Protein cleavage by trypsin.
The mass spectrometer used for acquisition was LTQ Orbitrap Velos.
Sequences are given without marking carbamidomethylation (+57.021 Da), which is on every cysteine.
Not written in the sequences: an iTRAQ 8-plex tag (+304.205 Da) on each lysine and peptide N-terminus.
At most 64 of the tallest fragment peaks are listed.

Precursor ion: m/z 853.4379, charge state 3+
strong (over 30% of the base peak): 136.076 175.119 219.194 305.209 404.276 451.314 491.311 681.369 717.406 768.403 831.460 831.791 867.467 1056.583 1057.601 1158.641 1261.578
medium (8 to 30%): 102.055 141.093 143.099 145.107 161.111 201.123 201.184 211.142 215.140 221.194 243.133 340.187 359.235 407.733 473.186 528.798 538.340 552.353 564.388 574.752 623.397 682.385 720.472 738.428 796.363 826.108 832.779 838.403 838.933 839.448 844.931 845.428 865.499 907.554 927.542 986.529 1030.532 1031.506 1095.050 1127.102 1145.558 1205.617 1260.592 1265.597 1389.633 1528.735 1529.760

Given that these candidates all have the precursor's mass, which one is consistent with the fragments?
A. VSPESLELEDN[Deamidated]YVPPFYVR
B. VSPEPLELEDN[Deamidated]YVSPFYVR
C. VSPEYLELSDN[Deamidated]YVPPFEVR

B, which is VSPEPLELEDN[Deamidated]YVSPFYVR.

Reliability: very high
Matched peaks: 102.055 (immonium E); 136.076 (immonium Y); 175.119 (y1); 305.209 (tag ion); 340.187 (int EPL); 404.276 (b1); 473.186 (int LEDN[Deamidated]); 491.311 (b2); 681.369 (y5); 717.406 (b4); 768.403 (y6); 867.467 (y7); 927.542 (b6); 1030.532 (y8); 1056.583 (b7); 1145.558 (y9); 1260.592 (y10); 1389.633 (y11)